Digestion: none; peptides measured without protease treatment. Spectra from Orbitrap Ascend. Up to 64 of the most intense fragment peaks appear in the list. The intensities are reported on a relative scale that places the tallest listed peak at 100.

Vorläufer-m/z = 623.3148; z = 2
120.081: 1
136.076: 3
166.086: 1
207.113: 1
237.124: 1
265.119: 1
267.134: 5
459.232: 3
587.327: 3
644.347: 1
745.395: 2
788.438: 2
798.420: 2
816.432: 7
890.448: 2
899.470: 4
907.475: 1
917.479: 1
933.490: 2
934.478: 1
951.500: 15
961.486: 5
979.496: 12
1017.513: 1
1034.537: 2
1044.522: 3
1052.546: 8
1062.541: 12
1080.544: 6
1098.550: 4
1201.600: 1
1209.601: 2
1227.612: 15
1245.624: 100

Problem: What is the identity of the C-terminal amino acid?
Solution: That is phenylalanine (F).

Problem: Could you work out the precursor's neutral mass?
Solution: 1244.615 Da, which is the difference m/z − 1.00728 multiplied by 2.

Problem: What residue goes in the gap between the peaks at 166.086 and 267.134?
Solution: Peak-to-peak difference 101.048; matches threonine (T), residue mass 101.048.

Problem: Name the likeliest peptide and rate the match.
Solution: RSTNKGTAYTF
Reliability: 0.99

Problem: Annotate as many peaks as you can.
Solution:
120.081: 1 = imm. F
136.076: 3 = imm. Y
166.086: 1 = y1
207.113: 1 = unassigned
237.124: 1 = unassigned
265.119: 1 = unassigned
267.134: 5 = y2
459.232: 3 = b4
587.327: 3 = b5
644.347: 1 = b6
745.395: 2 = b7
788.438: 2 = a8
798.420: 2 = b8-18
816.432: 7 = b8
890.448: 2 = unassigned
899.470: 4 = unassigned
907.475: 1 = unassigned
917.479: 1 = unassigned
933.490: 2 = unassigned
934.478: 1 = unassigned
951.500: 15 = a9
961.486: 5 = b9-18
979.496: 12 = b9
1017.513: 1 = unassigned
1034.537: 2 = unassigned
1044.522: 3 = unassigned
1052.546: 8 = a10
1062.541: 12 = b10-18
1080.544: 6 = b10
1098.550: 4 = unassigned
1201.600: 1 = unassigned
1209.601: 2 = unassigned
1227.612: 15 = unassigned
1245.624: 100 = prec

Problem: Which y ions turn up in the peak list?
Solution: y1 and y2.

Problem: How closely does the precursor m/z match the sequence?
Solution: +0.1 ppm, based on a calculated m/z of 623.3148.

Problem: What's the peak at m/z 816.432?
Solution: The peak at m/z 816.432 belongs to b8, i.e. the first 8 residues (RSTNKGTA), charge 1+.

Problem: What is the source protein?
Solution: Probable ATP-dependent RNA helicase DDX17 (DDX17, Q92841), residues 511 to 521.